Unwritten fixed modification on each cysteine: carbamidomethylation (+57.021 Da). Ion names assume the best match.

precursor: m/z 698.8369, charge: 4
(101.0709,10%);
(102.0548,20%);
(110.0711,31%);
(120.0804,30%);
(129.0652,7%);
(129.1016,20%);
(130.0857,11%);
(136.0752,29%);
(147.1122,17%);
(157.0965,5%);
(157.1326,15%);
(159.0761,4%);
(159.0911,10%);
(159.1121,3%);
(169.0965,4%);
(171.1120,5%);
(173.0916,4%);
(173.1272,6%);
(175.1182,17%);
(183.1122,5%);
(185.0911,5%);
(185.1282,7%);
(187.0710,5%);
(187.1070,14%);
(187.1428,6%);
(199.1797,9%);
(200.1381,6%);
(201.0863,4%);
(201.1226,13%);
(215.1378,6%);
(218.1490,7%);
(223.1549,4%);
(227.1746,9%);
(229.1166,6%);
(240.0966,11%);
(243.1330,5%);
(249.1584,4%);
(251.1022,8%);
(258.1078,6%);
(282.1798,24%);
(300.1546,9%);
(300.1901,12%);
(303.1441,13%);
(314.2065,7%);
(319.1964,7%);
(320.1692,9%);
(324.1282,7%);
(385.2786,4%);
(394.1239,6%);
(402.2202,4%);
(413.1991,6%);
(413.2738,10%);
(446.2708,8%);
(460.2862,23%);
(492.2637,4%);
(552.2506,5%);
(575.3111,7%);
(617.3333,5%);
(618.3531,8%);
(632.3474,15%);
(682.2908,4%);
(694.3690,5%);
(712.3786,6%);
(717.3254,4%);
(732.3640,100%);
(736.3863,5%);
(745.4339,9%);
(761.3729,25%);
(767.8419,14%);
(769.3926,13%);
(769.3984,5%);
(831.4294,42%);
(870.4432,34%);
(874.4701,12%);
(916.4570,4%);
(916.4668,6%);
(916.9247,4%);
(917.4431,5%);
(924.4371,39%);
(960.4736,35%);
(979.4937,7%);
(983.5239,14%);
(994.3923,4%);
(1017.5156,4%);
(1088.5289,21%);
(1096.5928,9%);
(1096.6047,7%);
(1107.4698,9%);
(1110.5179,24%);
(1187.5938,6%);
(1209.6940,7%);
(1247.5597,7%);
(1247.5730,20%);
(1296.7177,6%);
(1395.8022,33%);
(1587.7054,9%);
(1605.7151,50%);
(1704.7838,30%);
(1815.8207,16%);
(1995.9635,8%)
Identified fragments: 101.07 is imm(Q), 102.05 is imm(E), 110.07 is imm(H), 136.08 is imm(Y), 157.10 is internal PS-CO, 157.13 is internal AI-CO, 159.08 is internal TG, 159.09 is imm(W), 171.11 is internal VA, 173.09 is internal AT, 173.13 is internal SL-CO, 175.12 is y1, 183.11 is internal SL-H2O, 185.09 is internal PS, 185.13 is internal AI, 187.07 is internal GE, 187.14 is internal IT-CO, 201.12 is internal SL, 215.14 is internal IT, 229.12 is internal LD, 240.10 is internal EQ-H2O, 258.11 is internal EQ, 300.15 is internal DAI, 303.14 is b2-NH3, 320.17 is b2, 324.13 is internal GEH, 413.20 is internal PSLD, 460.29 is y4, 575.31 is y5, 617.33 is b5, 717.33 is y12 2+, 732.36 is b6, 761.37 is y7, 767.84 is y13 2+, 831.43 is b7, 916.92 is y16 2+, 924.44 is y8, 960.47 is b8, 1088.53 is b9, 1110.52 is y9, 1187.59 is b10, 1247.57 is y10, 1587.71 is y14-H2O, 1605.72 is y14, 1704.78 is y15, 1815.82 is y16-NH3
Putative peptide: YRPSLDVEQVATGEHWYGEDAITR
Assignment confidence: 0.99
Formula: C123H182N34O41; Monoisotopic mass: 2791.3202 Da; Explained intensity: 60%; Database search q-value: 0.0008; Order not fixed by the main ion series: Y1-R2, P3-L5, G13-E14, G18-E19, A21-T23

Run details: The protein sample was treated with trypsin for digestion. Spectra from Q Exactive. The software merged each recognised isotope cluster into one peak at charge 1.